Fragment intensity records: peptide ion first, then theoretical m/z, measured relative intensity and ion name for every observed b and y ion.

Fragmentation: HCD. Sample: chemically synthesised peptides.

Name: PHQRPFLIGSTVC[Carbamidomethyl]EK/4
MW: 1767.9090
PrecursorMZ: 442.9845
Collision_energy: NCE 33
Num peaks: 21
147.113 24 y1
235.119 35 b2
260.143 3 b4^2
268.131 5 y4^2
276.155 16 y2
363.178 4 b3
382.204 47 b6^2
436.186 100 y3
438.746 79 b7^2
495.288 16 b8^2
519.279 10 b4
523.798 18 b9^2
535.254 41 y4
567.314 7 b10^2
636.302 12 y5
723.334 2 y6
763.400 12 b6
780.356 1 y7
876.484 20 b7
989.568 4 b8
1046.589 4 b9

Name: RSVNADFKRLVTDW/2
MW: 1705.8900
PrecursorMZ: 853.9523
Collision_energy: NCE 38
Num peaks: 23
205.097 12 y1
244.140 5 b2
320.124 9 y2
343.209 6 b3
421.172 2 y3
457.252 9 b4
528.289 8 b5
537.794 24 b9^2
594.336 6 b10^2
643.316 100 b6
643.870 7 b11^2
694.394 9 b12^2
751.907 93 b13^2
775.902 1 y13^2
790.384 21 b7
917.520 8 y7
918.479 13 b8
1064.589 27 y8
1179.616 5 y9
1250.653 4 y10
1364.696 8 y11
1463.764 2 y12
1550.796 4 y13

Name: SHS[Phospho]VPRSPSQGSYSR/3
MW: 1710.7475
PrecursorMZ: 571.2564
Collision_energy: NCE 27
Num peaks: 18
175.119 5 y1
225.098 75 b2
262.151 1 y2
372.663 3 b6^2
392.097 7 b3
441.209 4 y8^2
464.705 2 b8^2
484.725 2 y9^2
508.221 2 b9^2
562.776 11 y10^2
569.268 11 y5
572.251 5 b10^2
611.302 100 y11^2
660.836 46 y12^2
697.326 3 y6
744.336 59 y13^2
881.411 4 y8
968.443 4 y9

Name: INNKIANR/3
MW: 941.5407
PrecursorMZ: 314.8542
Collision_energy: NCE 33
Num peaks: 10
175.119 68 y1
228.134 5 b2
289.162 10 y2
301.193 5 y5^2
358.214 4 y6^2
360.199 90 y3
415.236 1 y7^2
473.283 100 y4
601.378 30 y5
715.421 18 y6

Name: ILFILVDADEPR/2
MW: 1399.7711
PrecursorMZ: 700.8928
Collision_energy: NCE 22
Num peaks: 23
227.175 52 b2
272.172 25 y2
374.244 74 b3
401.214 11 y3
457.733 3 y8^2
487.328 60 b4
514.275 3 y9^2
516.241 13 y4
587.278 19 y5
587.809 37 y10^2
600.412 40 b5
644.351 3 y11^2
699.480 24 b6
702.305 76 y6
801.374 100 y7
814.507 6 b7
885.544 5 b8
914.458 94 y8
1000.571 4 b9
1027.542 33 y9
1129.614 5 b10
1174.610 43 y10
1287.694 2 y11

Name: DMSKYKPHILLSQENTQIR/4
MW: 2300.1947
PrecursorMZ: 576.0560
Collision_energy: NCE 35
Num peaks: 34
175.119 100 y1
208.634 2 y3^2
247.075 31 b2
259.158 8 y4^2
288.203 65 y2
316.180 3 y5^2
334.107 12 b3
367.523 2 b9^3
405.218 4 b10^3
416.262 67 y3
442.913 3 b11^3
462.202 12 b4
471.923 11 b12^3
488.246 1 y8^2
494.239 19 b8^2
517.309 85 y4
550.781 46 b9^2
557.624 2 b14^3
601.330 1 y10^2
607.324 70 b10^2
625.265 9 b5
629.321 3 b16^3
631.352 98 y5
663.866 58 b11^2
707.382 37 b12^2
753.360 5 b6
760.395 33 y6
771.411 17 b13^2
835.932 8 b14^2
892.954 2 b15^2
943.477 10 b16^2
987.472 3 b8
1100.556 4 b9
1213.640 1 b10

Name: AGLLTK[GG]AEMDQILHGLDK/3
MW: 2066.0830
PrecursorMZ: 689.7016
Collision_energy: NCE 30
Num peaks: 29
129.066 5 b2
147.113 14 y1
242.150 59 b3
262.140 12 y2
341.698 7 y6^2
355.234 10 b4
375.224 3 y3
432.245 28 y4
519.783 6 y9^2
569.304 41 y5
585.303 12 y10^2
649.824 7 y11^2
682.388 41 y6
685.343 30 y12^2
698.420 5 b6
795.472 17 y7
806.412 47 y13^2
856.935 100 y14^2
898.499 10 b8
913.477 48 y15^2
923.531 10 y8
960.996 5 b17^2
970.019 5 y16^2
998.530 7 y17^2
1038.558 13 y9
1144.567 8 b10
1169.598 10 y10
1298.641 7 y11
1369.678 15 y12

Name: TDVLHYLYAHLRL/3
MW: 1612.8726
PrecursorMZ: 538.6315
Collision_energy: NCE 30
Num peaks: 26
132.102 10 y1
217.082 46 b2
269.677 19 y4^2
288.203 5 y2
305.195 8 y5^2
316.150 26 b3
365.182 4 b6^2
386.727 9 y6^2
401.287 16 y3
443.269 4 y7^2
524.801 15 y8^2
538.346 27 y4
566.293 6 b5
593.330 100 y9^2
609.383 30 y5
649.872 35 y10^2
699.406 30 y11^2
729.357 11 b6
756.920 28 y12^2
772.446 38 y6
842.441 15 b7
885.531 27 y7
1005.504 5 b8
1048.594 31 y8
1076.541 4 b9
1185.653 4 y9

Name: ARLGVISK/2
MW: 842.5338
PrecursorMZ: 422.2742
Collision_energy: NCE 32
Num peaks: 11
147.113 32 y1
228.146 5 b2
234.145 58 y2
347.229 6 y3
349.221 5 b7^2
398.251 12 b4
497.319 100 b5
503.319 3 y5
610.404 66 b6
616.403 5 y6
697.436 25 b7

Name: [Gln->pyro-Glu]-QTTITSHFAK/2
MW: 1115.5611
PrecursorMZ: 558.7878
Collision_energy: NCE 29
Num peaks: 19
147.113 43 y1
213.087 3 b2
218.150 22 y2
314.135 12 b3
345.682 5 y6^2
365.218 27 y3
402.224 8 y7^2
427.219 16 b4
452.748 4 y8^2
502.277 17 y4
503.272 17 y9^2
528.266 25 b5
589.309 44 y5
690.357 100 y6
752.357 4 b7
803.441 8 y7
899.426 4 b8
904.489 3 y8
970.463 3 b9

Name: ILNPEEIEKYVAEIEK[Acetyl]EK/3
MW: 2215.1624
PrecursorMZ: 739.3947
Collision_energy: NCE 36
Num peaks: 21
147.113 15 y1
227.175 100 b2
276.155 19 y2
341.218 19 b3
446.261 54 y3
575.304 39 y4
639.851 8 y10^2
688.388 51 y5
704.372 6 y11^2
817.430 49 y6
825.435 8 y13^2
888.467 88 y7
889.957 5 y14^2
938.483 49 b8
987.536 48 y8
995.504 13 y16^2
1150.599 65 y9
1229.641 5 b10
1278.694 27 y10
1407.737 26 y11
1520.821 9 y12